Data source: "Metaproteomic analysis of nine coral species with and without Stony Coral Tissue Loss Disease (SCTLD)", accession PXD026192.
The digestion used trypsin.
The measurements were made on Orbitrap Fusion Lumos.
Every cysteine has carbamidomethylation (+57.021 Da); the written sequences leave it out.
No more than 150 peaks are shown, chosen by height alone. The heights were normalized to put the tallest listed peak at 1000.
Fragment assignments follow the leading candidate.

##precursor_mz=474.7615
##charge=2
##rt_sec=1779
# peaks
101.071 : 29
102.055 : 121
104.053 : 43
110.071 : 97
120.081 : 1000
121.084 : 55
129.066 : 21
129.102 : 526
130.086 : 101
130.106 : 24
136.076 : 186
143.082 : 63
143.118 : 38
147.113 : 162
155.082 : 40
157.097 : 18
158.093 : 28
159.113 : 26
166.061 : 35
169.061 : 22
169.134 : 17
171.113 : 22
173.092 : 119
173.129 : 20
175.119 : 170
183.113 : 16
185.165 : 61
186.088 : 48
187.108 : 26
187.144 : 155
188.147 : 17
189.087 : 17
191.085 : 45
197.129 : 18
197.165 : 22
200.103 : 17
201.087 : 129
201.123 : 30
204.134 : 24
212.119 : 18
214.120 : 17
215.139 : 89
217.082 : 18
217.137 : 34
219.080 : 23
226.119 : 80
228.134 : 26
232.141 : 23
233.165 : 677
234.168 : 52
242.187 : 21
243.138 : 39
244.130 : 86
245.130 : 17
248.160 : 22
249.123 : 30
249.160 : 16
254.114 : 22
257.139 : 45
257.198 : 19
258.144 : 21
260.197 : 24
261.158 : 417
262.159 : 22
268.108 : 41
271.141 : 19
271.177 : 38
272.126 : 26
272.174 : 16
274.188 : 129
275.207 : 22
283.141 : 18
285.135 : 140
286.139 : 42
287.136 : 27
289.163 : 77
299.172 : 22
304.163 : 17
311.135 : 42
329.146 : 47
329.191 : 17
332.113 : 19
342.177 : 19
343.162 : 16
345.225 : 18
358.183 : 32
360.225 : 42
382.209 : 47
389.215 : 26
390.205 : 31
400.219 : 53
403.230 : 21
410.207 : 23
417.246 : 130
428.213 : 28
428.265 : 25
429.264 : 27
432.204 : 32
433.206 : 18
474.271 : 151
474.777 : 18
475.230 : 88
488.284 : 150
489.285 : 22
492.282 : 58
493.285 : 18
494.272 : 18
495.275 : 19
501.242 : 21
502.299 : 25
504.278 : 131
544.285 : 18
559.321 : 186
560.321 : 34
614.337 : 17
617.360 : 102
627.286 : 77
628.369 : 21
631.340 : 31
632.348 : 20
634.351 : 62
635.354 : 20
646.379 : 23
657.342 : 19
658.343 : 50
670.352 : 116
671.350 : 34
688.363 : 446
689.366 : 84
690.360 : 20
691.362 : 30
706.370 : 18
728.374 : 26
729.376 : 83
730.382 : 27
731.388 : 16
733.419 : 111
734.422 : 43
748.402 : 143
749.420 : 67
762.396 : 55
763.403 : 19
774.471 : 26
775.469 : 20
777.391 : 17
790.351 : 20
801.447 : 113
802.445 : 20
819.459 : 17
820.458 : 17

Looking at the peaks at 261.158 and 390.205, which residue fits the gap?
The gap comes to 129.047. The residue that fits is glutamate (E), residue mass 129.043.

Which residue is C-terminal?
That is lysine (K).

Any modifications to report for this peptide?
No modification to report.

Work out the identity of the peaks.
{"147.113": "y1+", "360.225": "y3+", "417.246": "y4+", "488.284": "y5+", "559.321": "y6+", "801.447": "y8+", "261.158": "b2+", "390.205": "b3+", "688.363": "b7+", "129.102": "y1-H2O+", "130.086": "y1-NH3+", "244.130": "y2-NH3+", "400.219": "y4-NH3+", "670.352": "b7-H2O+", "233.165": "a2+", "101.071": "internal AG-CO", "129.066": "internal AG", "143.082": "internal AA", "157.097": "internal GV", "173.092": "internal EA-CO", "200.103": "internal AAG", "201.087": "internal EA", "214.120": "internal VN", "228.134": "internal AGV", "254.114": "internal EAA-H2O", "271.141": "internal GVN", "272.126": "internal EAA", "299.172": "internal AAGV", "329.146": "internal EAAG", "342.177": "internal AGVN", "102.055": "imm. E", "120.081": "imm. F", "121.084": "imm. F isotope", "130.106": "y1-H2O+ isotope", "234.168": "a2+ isotope", "262.159": "b2+ isotope", "489.285": "y5+ isotope", "560.321": "y6+ isotope", "671.350": "b7-H2O+ isotope", "689.366": "b7+ isotope", "802.445": "y8+ isotope"}

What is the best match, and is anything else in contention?
1. FLEAAGVNK (99%)

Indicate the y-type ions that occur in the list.
y1, y3, y4, y5, y6 and y8.

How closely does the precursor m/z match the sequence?
The mass error is +0.9 ppm, as the calculated m/z is 474.7611.